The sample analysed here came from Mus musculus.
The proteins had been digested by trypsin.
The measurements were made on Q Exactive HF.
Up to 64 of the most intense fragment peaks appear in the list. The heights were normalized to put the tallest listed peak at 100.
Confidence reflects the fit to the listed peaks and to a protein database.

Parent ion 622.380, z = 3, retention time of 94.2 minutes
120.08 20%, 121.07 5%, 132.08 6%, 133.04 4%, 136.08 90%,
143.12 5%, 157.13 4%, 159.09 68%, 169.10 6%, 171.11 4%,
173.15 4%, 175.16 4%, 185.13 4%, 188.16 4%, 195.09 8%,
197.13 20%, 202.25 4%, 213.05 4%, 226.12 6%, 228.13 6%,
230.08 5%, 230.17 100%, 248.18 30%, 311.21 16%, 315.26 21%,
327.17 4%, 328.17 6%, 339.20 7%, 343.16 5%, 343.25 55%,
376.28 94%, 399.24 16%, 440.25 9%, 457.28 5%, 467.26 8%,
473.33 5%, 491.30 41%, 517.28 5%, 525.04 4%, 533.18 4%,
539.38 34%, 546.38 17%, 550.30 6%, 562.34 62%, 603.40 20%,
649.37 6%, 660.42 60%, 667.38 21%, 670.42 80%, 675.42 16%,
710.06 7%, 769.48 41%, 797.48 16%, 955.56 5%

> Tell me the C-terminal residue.
K = lysine.

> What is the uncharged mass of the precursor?
Using (m/z − 1.00728) × 3, the mass is 1864.118 Da.

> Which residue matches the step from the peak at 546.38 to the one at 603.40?
The gap amounts to 57.02; the matching residue is glycine (G) at residue mass 57.02.

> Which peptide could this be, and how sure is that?
(tmt)-LPVMVWIHGGGLK(tmt), very strong

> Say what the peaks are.
y1 376.28
y3 546.38
y4 603.40
y5 660.42
y6 797.48
y6(2+) 399.24
b1 343.25
b3 539.38
b4 670.42
b5 769.48
b6 955.56
a1 315.26
GL-CO internal 143.12
GL internal 171.11
HG internal 195.09
PV internal 197.13
GGL internal 228.13
PVM internal 328.17
imm W 159.09
whole tag 230.17

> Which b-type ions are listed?
b1, b3, b4, b5 and b6.

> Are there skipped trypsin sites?
No site was missed.

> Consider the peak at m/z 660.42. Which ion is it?
The ion at m/z 660.42 is y5, corresponding to the last 5 residues (GGGLK), charge 1+.